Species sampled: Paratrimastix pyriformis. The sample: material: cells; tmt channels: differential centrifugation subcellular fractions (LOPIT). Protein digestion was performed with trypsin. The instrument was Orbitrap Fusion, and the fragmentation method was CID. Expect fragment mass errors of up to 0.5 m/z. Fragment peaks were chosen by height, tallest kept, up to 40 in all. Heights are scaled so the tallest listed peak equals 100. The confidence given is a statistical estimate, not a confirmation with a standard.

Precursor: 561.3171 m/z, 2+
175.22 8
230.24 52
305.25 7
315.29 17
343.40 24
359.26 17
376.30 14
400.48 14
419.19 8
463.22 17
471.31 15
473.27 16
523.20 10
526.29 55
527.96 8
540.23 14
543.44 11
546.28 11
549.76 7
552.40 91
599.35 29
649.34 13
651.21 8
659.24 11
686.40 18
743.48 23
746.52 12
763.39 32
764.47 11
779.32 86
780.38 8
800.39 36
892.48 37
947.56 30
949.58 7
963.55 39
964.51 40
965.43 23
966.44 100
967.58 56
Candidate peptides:
* [TMT6plex]-LGAQSGGFR (prob. 0.99)
Formula: C46[13C]4H81N14[15N]O14
Theoretical neutral mass: 1120.6192 Da
Precursor error: +0.4 ppm
Explained intensity: 42%
Source protein: Auxin transport protein BIG (PAPYR_8637, A0ABQ8UET3)
Organism: Paratrimastix pyriformis
Residues the ladder does not order: none
Ions assigned: {"y1": 175.22, "y2-17": 305.25, "a1": 315.29, "b1": 343.40, "b2": 400.48, "y4-17": 419.19, "b3": 471.31, "y5": 523.20, "parent-18^2": 552.40, "b4": 599.35, "y6": 651.21, "b5": 686.40, "b6": 743.48, "y8": 779.32, "y8 isotope": 780.38, "b7": 800.39, "b8": 947.56}